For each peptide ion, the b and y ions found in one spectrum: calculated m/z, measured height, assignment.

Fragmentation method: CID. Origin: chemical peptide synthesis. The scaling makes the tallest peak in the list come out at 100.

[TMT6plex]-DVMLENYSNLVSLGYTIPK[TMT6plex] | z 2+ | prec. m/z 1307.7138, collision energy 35
376.276   5% = y1+
444.266   8% = b2+
473.328   100% = y2+
575.306   16% = b3+
586.413   11% = y3+
660.410   3% = y10++
687.460   11% = y4+
688.390   21% = b4+
817.433   22% = b5+
842.480   2% = y13++
850.524   7% = y5+
907.545   32% = y6+
931.476   22% = b6+
1020.629   12% = y7+
1094.539   22% = b7+
1107.661   44% = y8+
1181.571   12% = b8+
1206.729   16% = y9+
1295.614   6% = b9+
1319.814   2% = y10+
1408.698   30% = b10+
1433.857   5% = y11+
1507.766   43% = b11+
1520.889   9% = y12+
1594.798   8% = b12+
1683.952   4% = y13+
1707.882   6% = b13+
1764.904   5% = b14+
1797.995   5% = y14+
1927.037   3% = y15+
1927.967   12% = b15+

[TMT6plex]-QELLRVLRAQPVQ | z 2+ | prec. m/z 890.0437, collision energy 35
343.198   11% = y3+
358.229   11% = b1+
471.256   2% = y4+
487.271   22% = b2+
533.828   1% = y9++
541.350   4% = b7++
542.293   2% = y5+
590.370   4% = y10++
600.355   13% = b3+
619.401   23% = b8++
646.912   31% = y11++
654.919   19% = b9++
698.394   11% = y6+
711.433   10% = y12++
713.440   11% = b4+
718.949   63% = b10++
767.475   24% = b11++
811.478   27% = y7+
817.009   100% = b12++
869.541   47% = b5+
910.547   16% = y8+
968.609   2% = b6+
1066.648   5% = y9+
1081.693   11% = b7+
1179.732   4% = y10+
1237.794   4% = b8+
1292.816   12% = y11+
1308.831   2% = b9+
1421.859   4% = y12+

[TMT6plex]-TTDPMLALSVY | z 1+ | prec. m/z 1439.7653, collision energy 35
547.292   94% = b3+
775.386   19% = b5+
888.470   50% = b6+
893.480   8% = y8+
959.507   82% = b7+
1072.591   100% = b8+
1109.555   2% = y10+
1159.623   65% = b9+
1258.691   82% = b10+

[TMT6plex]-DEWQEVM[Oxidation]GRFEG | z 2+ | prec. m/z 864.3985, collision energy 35
345.197   50% = b1+
474.240   50% = b2+
688.827   25% = b9++
788.378   25% = b4+
811.377   25% = y7+
826.882   100% = b11++
917.420   75% = b5+
1016.489   50% = b6+
1383.600   25% = y11+

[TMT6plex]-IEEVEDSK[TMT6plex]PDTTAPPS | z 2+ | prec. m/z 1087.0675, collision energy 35
343.254   1% = b1+
472.297   3% = b2+
571.816   2% = y9++
573.288   2% = y6+
601.339   3% = b3+
615.332   1% = y10++
672.846   1% = y11++
694.887   7% = b8++
700.408   7% = b4+
737.367   1% = y12++
743.414   3% = b9++
785.368   15% = y8+
786.901   100% = y13++
800.927   65% = b10++
829.450   7% = b5+
851.423   11% = y14++
901.975   18% = b12++
915.944   19% = y15++
937.493   99% = b13++
944.477   42% = b6+
986.020   39% = b14++
1031.509   9% = b7+
1034.546   21% = b15++
1142.625   4% = y9+
1229.657   23% = y10+
1344.684   5% = y11+
1388.767   12% = b8+
1473.727   1% = y12+
1600.847   4% = b10+
1830.881   2% = y15+
1873.979   24% = b13+

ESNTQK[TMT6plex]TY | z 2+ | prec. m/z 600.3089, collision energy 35
182.081   10% = y1+
283.129   41% = y2+
331.125   8% = b3+
384.726   3% = y4++
432.173   8% = b4+
435.250   5% = y5++
459.248   28% = b6++
492.272   74% = y6++
509.772   100% = b7++
535.788   10% = y7++
560.231   33% = b5+
640.387   82% = y3+
768.445   31% = y4+
869.493   18% = y5+
917.489   28% = b6+
983.536   8% = y6+
1018.537   3% = b7+

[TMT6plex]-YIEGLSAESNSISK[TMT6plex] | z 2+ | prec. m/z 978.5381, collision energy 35
376.276   34% = y1+
393.234   48% = b1+
463.308   51% = y2+
506.318   38% = b2+
576.392   15% = y3+
635.360   74% = b3+
663.424   28% = y4+
692.382   63% = b4+
777.467   54% = y5+
805.466   71% = b5+
864.499   68% = y6+
892.498   46% = b6+
963.535   33% = b7+
993.541   29% = y7+
1064.578   41% = y8+
1092.578   49% = b8+
1151.611   100% = y9+
1179.609   12% = b9+
1264.695   18% = y10+
1293.652   12% = b10+
1321.716   75% = y11+
1380.684   12% = b11+
1450.759   35% = y12+
1493.769   12% = b12+
1563.843   29% = y13+
1580.801   16% = b13+

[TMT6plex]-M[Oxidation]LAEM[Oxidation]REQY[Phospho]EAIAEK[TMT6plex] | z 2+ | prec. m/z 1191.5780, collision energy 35
376.276   86% = y1+
377.206   17% = b1+
490.290   6% = b2+
505.318   48% = y2+
561.327   17% = b3+
576.355   100% = y3+
625.807   4% = b8++
689.440   41% = y4+
690.369   57% = b4+
747.322   5% = b9++
760.477   63% = y5+
773.379   17% = y10++
837.405   7% = b5+
846.897   6% = y11++
847.362   22% = b11++
889.519   35% = y6+
911.418   19% = y12++
946.937   18% = y13++
993.506   22% = b6+
1003.479   35% = y14++
1122.548   33% = b7+
1132.549   29% = y7+
1250.607   19% = b8+
1260.607   7% = y8+
1389.650   6% = y9+
1493.637   9% = b9+
1545.751   15% = y10+
1622.679   18% = b10+
1692.786   49% = y11+
1693.716   31% = b11+
1806.801   35% = b12+
1821.829   8% = y12+
1877.838   20% = b13+
1892.866   6% = y13+

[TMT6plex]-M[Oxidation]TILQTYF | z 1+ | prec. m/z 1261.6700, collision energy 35
377.206   4% = b1+
478.253   9% = b2+
591.337   32% = b3+
704.421   44% = b4+
832.480   81% = b5+
885.472   2% = y7+
933.528   79% = b6+
1096.591   100% = b7+

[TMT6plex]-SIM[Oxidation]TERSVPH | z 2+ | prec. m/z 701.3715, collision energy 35
253.130   52% = y2+
317.202   16% = b1+
352.198   9% = y3+
430.286   18% = b2+
482.260   14% = b6++
525.776   18% = b7++
543.274   41% = y9++
575.310   93% = b8++
577.322   16% = b3+
595.331   41% = y5+
623.837   48% = b9++
678.369   27% = b4+
724.374   11% = y6+
807.412   20% = b5+
825.421   16% = y7+
963.513   7% = b6+
972.457   11% = y8+
1050.545   9% = b7+
1085.541   57% = y9+
1149.614   100% = b8+
1246.666   23% = b9+

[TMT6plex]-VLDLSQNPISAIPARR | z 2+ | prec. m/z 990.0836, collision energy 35
329.239   6% = b1+
442.323   8% = b2+
490.804   2% = y9++
499.310   10% = y4+
557.350   80% = b3+
612.394   2% = y5+
655.370   4% = y12++
670.434   12% = b4+
683.431   4% = y6+
711.912   100% = y13++
757.466   10% = b5+
769.426   14% = y14++
770.463   12% = y7+
825.968   16% = y15++
883.547   16% = y8+
885.524   16% = b6+
903.028   44% = b15++
980.600   62% = y9+
999.567   14% = b7+
1094.643   6% = y10+
1096.620   2% = b8+
1209.704   10% = b9+
1222.702   2% = y11+
1296.736   4% = b10+
1309.734   6% = y12+
1367.773   6% = b11+
1422.818   48% = y13+
1480.857   26% = b12+
1537.844   4% = y14+
1648.947   2% = b14+
1650.929   2% = y15+
1805.048   38% = b15+

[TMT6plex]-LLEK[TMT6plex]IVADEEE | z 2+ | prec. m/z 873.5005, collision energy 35
343.254   5% = b1+
456.338   4% = b2+
528.365   19% = b5++
577.899   32% = b6++
585.381   6% = b3+
592.210   1% = y5+
613.418   19% = b7++
645.835   1% = y9++
670.931   100% = b8++
735.453   32% = b9++
799.974   43% = b10++
942.639   3% = b4+
1055.723   5% = b5+
1154.791   5% = b6+
1161.620   5% = y8+
1225.828   1% = b7+
1290.663   3% = y9+
1403.747   4% = y10+

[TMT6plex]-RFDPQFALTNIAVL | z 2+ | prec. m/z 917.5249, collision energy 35
386.271   2% = b1+
529.334   1% = y5+
533.340   1% = b2+
546.295   4% = b7++
602.837   7% = b8++
630.382   2% = y6+
648.367   78% = b3+
653.361   8% = b9++
710.383   67% = b10++
766.925   46% = b11++
802.443   100% = b12++
851.978   91% = b13++
873.478   4% = b5+
1020.546   6% = b6+
1091.583   6% = b7+
1186.683   15% = y11+
1204.668   9% = b8+
1305.715   3% = b9+
1419.758   3% = b10+
1532.842   2% = b11+
1603.879   3% = b12+